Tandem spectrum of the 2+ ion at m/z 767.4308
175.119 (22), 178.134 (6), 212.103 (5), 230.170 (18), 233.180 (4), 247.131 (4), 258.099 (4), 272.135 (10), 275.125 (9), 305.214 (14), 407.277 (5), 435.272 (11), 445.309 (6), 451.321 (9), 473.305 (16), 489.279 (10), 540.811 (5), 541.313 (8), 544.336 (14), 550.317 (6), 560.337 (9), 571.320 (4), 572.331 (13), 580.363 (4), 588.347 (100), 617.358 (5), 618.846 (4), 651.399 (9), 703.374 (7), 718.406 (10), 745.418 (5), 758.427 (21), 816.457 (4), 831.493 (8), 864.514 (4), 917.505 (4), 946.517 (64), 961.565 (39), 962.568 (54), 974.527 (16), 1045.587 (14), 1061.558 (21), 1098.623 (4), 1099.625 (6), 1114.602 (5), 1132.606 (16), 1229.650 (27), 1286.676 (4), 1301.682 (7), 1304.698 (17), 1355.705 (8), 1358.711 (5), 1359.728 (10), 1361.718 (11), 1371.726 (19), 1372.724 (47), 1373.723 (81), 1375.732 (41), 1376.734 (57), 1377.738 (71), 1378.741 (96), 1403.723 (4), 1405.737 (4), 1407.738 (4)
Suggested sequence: [+304.2071]-PASGTLDVSLNR 0.99
Monoisotopic mass: 1532.8483 Da
Precursor error: -0.8 ppm
Matched intensity: 32%
Bonds covered: 8 of 11
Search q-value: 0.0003
Source protein: COP9 signalosome complex subunit 8 (Cops8, Q8VBV7)
Neutral mass: 1532.847 Da
Fragment ions: 175.119: y1 +R, 489.279: y4 +SLN, 588.347: y5 +V, 703.374: y6 +D, 816.457: y7 +L, 917.505: y8 +T, 974.527: y9 +G, 1061.558: y10 +S, 473.305: b2 +[+304.2071]-PA, 560.337: b3 +S, 617.358: b4 +G, 718.406: b5 +T, 831.493: b6 +L, 946.517: b7 +D, 1045.587: b8 +V, 272.135: y2-NH3, 571.320: y5-NH3, 1114.602: b9-H2O, 445.309: a2, 758.427: prec-H2O^2, 305.214: tag ion

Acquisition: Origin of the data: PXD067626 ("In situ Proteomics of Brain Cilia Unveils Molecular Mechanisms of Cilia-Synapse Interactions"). Sample species: Mus musculus. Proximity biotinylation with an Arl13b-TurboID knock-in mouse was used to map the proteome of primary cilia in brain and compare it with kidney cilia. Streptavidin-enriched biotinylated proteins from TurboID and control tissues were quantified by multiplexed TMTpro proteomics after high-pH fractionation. Experimental condition: extract: streptavidin-enriched biotinylated proteins; fraction: fraction 6. The enzyme used for digestion was trypsin. Peptide fragmentation: HCD.